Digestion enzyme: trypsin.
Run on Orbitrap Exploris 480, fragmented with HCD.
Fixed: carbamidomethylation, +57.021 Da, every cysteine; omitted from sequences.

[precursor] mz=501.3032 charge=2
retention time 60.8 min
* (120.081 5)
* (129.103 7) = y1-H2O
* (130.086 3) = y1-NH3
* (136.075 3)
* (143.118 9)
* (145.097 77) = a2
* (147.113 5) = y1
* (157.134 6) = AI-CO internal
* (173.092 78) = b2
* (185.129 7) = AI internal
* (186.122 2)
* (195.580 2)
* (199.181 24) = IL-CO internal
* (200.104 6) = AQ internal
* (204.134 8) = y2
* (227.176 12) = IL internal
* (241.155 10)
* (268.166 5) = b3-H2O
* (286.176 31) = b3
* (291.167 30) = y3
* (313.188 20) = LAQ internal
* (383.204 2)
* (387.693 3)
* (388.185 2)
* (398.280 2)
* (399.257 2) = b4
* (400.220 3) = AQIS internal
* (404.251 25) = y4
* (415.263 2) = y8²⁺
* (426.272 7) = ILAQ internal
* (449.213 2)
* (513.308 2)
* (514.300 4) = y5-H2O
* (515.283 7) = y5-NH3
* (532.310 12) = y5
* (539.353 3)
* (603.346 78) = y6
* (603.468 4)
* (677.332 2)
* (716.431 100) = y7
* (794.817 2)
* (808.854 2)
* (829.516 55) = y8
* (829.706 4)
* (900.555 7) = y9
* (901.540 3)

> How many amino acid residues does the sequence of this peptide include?
Residues: 10.

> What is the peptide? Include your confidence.
TAILAQISGK [near certain]

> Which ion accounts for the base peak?
The peak at m/z 716.431 comes from y7, that is, the last 7 residues (LAQISGK), charge 1+.

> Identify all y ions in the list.
y1, y2, y3, y4, y5, y6, y7, y8 and y9.

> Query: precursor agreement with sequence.
The m/z should be 501.3031 in theory, so the error is +0.2 ppm.